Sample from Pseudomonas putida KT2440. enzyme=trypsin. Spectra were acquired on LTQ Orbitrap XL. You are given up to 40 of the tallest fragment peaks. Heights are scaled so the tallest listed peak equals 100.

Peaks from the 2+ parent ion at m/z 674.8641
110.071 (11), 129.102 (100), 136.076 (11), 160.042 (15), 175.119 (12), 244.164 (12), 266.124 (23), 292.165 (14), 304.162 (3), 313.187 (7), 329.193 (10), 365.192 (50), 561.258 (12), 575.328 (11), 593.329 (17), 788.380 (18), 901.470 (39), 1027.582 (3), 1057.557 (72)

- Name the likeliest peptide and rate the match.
  YKGVLNIAGEER
Confidence in the match: 0.99

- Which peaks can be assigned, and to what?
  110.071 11 none
129.102 100 none
136.076 11 immonium Y
160.042 15 none
175.119 12 y1+
244.164 12 none
266.124 23 none
292.165 14 b2+
304.162 3 y2+
313.187 7 none
329.193 10 b6-H2O++
365.192 50 none
561.258 12 y5+
575.328 11 none
593.329 17 y11++
788.380 18 y7+
901.470 39 y8+
1027.582 3 none
1057.557 72 y10+

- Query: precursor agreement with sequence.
  The theoretical value, m/z 674.8646, yields a relative error of -0.8 ppm.